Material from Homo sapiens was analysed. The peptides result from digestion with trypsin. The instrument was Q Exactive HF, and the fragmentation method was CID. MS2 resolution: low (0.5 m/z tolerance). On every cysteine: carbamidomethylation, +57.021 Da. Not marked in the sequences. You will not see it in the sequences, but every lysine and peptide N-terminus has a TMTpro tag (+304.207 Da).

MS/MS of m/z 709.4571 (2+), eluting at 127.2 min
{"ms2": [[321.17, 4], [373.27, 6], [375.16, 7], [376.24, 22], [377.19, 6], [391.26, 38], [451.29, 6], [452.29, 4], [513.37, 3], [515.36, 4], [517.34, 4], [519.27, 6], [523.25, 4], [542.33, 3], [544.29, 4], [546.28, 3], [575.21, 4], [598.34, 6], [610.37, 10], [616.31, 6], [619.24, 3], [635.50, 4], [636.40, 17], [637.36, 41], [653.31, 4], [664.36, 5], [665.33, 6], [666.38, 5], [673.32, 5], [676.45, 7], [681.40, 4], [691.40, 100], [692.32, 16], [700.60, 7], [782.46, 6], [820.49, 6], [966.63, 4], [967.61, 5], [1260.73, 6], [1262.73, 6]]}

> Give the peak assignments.
636.40  b3
700.60  precursor-H2O++
451.29  y1
782.46  y4
820.49  b5
598.34  y2
967.61  b6
452.29  b1
523.25  b2
966.63  y6

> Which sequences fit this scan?
FALALFK
P(correct): 90%
Not ruled out: -

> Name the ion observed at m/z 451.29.
The peak at m/z 451.29 is the ion y1, which here means the last residue (K), charge 1+.

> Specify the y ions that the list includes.
y1, y2, y4 and y6.